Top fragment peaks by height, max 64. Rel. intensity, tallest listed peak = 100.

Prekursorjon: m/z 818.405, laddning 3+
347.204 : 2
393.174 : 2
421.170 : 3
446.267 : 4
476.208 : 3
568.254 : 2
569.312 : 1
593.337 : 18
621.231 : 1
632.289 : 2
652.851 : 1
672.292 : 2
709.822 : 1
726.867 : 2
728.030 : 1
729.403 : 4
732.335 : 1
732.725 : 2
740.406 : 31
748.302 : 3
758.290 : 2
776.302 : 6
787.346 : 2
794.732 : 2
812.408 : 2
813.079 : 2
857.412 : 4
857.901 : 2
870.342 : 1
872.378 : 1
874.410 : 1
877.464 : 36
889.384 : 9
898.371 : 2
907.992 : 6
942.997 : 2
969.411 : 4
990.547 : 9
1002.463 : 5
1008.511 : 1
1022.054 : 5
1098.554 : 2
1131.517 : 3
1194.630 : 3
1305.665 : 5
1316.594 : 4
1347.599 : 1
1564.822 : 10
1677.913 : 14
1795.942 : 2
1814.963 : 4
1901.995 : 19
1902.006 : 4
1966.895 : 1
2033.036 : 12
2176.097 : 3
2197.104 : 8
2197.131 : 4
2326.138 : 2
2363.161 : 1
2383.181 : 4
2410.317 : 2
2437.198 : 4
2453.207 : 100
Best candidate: AGEYMSHLLEQGFLHFFVTAR, 99%
Modifications: none
Molecular formula: C114H165N29O30S
Intensity explained: 77%
Protein match: Coagulation factor XIII A chain (F13a1, Q8BH61)
Location: 592-612
Taxon: Mus musculus
Measured neutral mass: 2452.193 Da
Marked peaks:
347.204 : 2 [y3]
393.174 : 2 [a4]
421.170 : 3 [b4]
446.267 : 4 [y4]
476.208 : 3 [n/a]
568.254 : 2 [n/a]
569.312 : 1 [y9^2]
593.337 : 18 [y5]
621.231 : 1 [b6-H2O]
632.289 : 2 [n/a]
652.851 : 1 [y11-H2O^2]
672.292 : 2 [n/a]
709.822 : 1 [n/a]
726.867 : 2 [n/a]
728.030 : 1 [n/a]
729.403 : 4 [n/a]
732.335 : 1 [b13^2]
732.725 : 2 [n/a]
740.406 : 31 [y6]
748.302 : 3 [a7]
758.290 : 2 [b7-H2O]
776.302 : 6 [b7]
787.346 : 2 [n/a]
794.732 : 2 [n/a]
812.408 : 2 [p-H2O^3]
813.079 : 2 [n/a]
857.412 : 4 [b15^2]
857.901 : 2 [n/a]
870.342 : 1 [n/a]
872.378 : 1 [n/a]
874.410 : 1 [n/a]
877.464 : 36 [y7]
889.384 : 9 [b8]
898.371 : 2 [n/a]
907.992 : 6 [y15^2]
942.997 : 2 [y16-NH3^2]
969.411 : 4 [n/a]
990.547 : 9 [y8]
1002.463 : 5 [b9]
1008.511 : 1 [y17-NH3^2]
1022.054 : 5 [n/a]
1098.554 : 2 [y18^2]
1131.517 : 3 [b10]
1194.630 : 3 [y10]
1305.665 : 5 [y11-NH3]
1316.594 : 4 [b12]
1347.599 : 1 [n/a]
1564.822 : 10 [y13]
1677.913 : 14 [y14]
1795.942 : 2 [n/a]
1814.963 : 4 [y15]
1901.995 : 19 [n/a]
1902.006 : 4 [y16]
1966.895 : 1 [n/a]
2033.036 : 12 [y17]
2176.097 : 3 [n/a]
2197.104 : 8 [n/a]
2197.131 : 4 [n/a]
2326.138 : 2 [n/a]
2363.161 : 1 [n/a]
2383.181 : 4 [n/a]
2410.317 : 2 [n/a]
2437.198 : 4 [n/a]
2453.207 : 100 [p]

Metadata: Sample: Mus musculus. Sample details: material: sperm from caudal epididymis; time: 8 weeks old; multiplexed genotypes: Tmem232 knockout and wild type. Digested with trypsin. Data acquired on timsTOF Pro. Fragment m/z values are singly charged equivalents where a charge could be assigned, and as recorded otherwise.